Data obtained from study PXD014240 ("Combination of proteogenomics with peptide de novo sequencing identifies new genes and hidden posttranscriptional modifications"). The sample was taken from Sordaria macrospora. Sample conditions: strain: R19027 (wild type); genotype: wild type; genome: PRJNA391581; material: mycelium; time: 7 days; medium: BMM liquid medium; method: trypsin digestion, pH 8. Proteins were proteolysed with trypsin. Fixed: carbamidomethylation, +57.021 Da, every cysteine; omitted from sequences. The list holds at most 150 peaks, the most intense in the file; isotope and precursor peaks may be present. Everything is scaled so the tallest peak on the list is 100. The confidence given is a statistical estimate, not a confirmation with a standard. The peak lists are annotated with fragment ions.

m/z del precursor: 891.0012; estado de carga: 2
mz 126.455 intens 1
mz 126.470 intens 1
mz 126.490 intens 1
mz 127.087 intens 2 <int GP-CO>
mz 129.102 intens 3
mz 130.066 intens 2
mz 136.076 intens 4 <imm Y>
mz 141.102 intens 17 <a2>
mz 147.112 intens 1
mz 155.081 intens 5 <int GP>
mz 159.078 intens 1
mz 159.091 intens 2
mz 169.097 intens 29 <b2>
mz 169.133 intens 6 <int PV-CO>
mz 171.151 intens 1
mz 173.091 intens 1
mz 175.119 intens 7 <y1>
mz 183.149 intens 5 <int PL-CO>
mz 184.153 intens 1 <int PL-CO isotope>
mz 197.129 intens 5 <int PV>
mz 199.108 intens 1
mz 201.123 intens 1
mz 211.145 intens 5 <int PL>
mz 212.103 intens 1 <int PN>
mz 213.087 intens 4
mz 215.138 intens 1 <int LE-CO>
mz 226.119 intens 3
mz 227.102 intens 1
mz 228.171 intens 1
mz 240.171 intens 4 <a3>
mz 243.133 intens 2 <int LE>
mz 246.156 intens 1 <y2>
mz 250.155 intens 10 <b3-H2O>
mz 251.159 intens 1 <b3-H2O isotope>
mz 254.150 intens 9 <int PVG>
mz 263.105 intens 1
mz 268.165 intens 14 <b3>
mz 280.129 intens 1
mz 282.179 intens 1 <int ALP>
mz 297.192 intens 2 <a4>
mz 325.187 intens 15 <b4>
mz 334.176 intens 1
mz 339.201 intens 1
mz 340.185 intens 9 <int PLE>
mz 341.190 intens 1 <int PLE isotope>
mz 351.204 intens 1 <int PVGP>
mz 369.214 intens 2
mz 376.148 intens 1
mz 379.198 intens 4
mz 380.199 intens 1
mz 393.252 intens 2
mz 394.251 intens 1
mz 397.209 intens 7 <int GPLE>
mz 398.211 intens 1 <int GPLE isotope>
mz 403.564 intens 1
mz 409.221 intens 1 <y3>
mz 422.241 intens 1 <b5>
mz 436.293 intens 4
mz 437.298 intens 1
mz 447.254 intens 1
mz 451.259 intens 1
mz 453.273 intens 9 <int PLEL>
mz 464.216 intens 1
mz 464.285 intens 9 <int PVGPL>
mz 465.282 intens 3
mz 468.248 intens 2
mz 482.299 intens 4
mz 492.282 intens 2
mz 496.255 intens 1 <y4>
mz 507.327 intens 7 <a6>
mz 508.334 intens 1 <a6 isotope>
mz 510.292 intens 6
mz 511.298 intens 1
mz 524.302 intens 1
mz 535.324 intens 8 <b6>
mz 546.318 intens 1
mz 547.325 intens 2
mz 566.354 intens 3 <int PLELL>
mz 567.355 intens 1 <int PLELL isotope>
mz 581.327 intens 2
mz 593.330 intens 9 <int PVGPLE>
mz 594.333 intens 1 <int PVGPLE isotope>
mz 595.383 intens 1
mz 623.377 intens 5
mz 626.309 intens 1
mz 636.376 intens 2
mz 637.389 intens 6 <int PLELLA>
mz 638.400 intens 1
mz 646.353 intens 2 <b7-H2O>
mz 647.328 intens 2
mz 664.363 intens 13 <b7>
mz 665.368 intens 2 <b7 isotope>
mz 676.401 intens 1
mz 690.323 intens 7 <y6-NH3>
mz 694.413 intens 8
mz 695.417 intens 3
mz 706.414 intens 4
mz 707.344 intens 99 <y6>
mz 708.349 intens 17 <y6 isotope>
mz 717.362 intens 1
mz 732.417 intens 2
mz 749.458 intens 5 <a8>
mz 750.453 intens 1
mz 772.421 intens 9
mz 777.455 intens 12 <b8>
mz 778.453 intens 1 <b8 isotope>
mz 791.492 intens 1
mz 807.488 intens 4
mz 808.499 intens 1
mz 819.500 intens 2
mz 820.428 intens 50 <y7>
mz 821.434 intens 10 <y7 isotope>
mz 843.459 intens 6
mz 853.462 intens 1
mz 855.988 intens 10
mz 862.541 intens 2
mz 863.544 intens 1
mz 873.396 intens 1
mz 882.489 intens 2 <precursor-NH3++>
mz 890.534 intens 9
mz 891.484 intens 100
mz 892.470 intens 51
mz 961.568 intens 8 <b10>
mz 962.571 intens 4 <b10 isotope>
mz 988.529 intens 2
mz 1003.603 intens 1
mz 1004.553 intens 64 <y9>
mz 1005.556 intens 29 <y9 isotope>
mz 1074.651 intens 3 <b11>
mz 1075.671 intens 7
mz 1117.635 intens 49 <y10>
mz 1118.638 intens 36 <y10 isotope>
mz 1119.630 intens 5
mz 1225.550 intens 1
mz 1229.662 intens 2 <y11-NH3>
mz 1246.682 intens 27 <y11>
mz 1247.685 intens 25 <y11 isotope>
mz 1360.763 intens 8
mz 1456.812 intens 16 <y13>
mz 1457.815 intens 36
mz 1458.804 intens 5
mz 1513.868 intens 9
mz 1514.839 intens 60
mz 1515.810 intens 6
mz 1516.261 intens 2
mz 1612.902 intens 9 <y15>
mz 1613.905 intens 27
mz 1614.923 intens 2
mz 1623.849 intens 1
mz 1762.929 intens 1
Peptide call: APVGPLELLALPNSYAR
Estimated probability: 99%
Modifications: none | Chemical formula: C82H133N21O23 | Mass error: -0.3 ppm | Matched intensity: 60% | Precursor neutral mass: 1779.988 Da